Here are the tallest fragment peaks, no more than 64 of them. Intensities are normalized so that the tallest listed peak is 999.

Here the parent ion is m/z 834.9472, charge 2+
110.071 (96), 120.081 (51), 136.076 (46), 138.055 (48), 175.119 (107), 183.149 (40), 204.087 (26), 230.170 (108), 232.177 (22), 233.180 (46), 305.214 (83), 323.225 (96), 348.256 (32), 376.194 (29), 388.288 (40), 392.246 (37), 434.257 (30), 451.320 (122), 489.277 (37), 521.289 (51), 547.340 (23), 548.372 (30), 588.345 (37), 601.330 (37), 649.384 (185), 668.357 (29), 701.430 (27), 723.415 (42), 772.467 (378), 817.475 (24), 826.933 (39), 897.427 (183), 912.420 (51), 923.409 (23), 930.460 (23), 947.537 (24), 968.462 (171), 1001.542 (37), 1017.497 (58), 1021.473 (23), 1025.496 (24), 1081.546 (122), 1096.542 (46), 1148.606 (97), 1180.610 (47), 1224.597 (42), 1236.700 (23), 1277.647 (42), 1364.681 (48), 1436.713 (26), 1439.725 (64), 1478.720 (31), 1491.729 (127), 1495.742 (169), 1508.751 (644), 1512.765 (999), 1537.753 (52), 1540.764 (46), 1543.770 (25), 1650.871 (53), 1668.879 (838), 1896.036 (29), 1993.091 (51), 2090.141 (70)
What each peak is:
120.081: immonium F
175.119: y1+
305.214: tag ion
376.194: y3+
392.246: b1+
489.277: y4+
521.289: b2+
588.345: y5+
668.357: b3+
701.430: y6+
772.467: y7+
897.427: b5+
968.462: b6+
1001.542: y9+
1081.546: b7+
1148.606: y10+
1180.610: b8+
1277.647: y11+
1668.879: precursor+
Putative peptide: [+304.2071]-SEFNDAIVISNR
Posterior probability: 99%
Modifications: a TMTpro tag on the N-terminus
Calculated mass: 1667.8803 Da
Matched intensity: 38%
Bonds covered: 9 of 11
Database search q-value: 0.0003
Species: Rattus norvegicus
Neutral mass: 1667.880 Da

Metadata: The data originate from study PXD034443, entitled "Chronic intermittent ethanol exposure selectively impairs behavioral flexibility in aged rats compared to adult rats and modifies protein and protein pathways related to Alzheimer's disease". This sample is of Rattus norvegicus origin. Sample details: material: hippocampus; time: young adult (8 weeks old at start); tmt mix: ethanol gavage and water gavage rats; fraction: 19. Peptides were produced with trypsin as the protease. Data acquired on Q Exactive HF.